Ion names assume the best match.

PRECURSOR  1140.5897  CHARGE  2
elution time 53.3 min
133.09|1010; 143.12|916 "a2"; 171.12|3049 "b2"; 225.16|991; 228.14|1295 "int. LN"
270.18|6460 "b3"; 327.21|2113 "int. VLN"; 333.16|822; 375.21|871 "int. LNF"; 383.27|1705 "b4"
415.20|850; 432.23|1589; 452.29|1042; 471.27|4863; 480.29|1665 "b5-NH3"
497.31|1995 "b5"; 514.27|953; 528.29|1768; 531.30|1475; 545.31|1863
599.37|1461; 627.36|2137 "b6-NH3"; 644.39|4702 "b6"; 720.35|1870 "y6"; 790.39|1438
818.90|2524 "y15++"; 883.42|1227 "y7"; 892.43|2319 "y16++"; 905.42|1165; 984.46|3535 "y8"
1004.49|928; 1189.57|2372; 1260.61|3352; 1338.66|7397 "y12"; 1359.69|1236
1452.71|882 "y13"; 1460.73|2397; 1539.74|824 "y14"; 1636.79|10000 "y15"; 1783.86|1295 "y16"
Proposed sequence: AVVLNFPSNPTGVTYSEEEVK
Conf.: firm, 99%
Modifications: none | Monoisotopic mass: 2279.1321 Da | Backbone bonds with an ion: 11 of 20
Probable second peptide in the scan: FDASETGITVAGQVDGFDPAQR [z=2] - y4 471.27, y7 790.39, y8 905.42, y9 1004.49, y11 1189.57, y12 1260.61, y13 1359.69, y14 1460.73

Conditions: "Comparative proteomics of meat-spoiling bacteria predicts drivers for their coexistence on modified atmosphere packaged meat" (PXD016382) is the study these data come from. Recorded for this sample: material: bacterial cells; medium: meat simulation medium; time: exponential growth phase. Enzyme: trypsin. Run on Q Exactive HF-X, fragmented with HCD.